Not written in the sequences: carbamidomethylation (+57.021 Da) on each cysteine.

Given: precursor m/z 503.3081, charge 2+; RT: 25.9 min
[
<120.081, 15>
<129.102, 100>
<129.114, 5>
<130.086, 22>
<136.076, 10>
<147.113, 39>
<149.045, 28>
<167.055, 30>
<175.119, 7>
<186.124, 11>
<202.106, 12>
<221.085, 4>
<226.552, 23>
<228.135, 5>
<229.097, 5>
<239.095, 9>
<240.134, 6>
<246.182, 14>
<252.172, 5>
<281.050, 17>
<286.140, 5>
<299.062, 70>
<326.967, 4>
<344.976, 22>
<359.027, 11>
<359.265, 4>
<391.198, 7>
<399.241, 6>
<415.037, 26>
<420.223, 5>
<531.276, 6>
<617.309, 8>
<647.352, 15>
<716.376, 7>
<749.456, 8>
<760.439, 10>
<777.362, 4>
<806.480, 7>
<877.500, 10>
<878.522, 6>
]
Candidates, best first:
- AGKYNIIVK, 0.99
Modifications: none | Molecular formula: C47H80N12O12 | Theoretical neutral mass: 1004.6019 Da | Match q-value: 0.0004 | Source protein: Fibronectin type-III domain-containing protein (Ferpe_1845, H9UEF3) | Position in protein: 129-137 | Organism: Fervidobacterium pennivorans | Precursor neutral mass: 1004.602 Da
Peak assignments: {"y1 +K": 147.113, "y2 +V": 246.182, "y3 +I": 359.265, "y6 +YNI": 749.456, "b4": 420.223, "b6 +NI": 647.352, "b7 +I": 760.439, "y1-H2O": 129.102, "y1-NH3": 130.086, "b3-NH3": 240.134, "internal YNI": 391.198, "imm Y": 136.076}

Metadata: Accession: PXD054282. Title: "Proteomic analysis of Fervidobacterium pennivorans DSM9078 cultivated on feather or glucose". Origin (species): Fervidobacterium pennivorans DSM 9078. Recorded for this sample: strain: DSM 9078; genome: CP003260. The proteins underwent trypsin digestion. Instrument used: Orbitrap Exploris 480.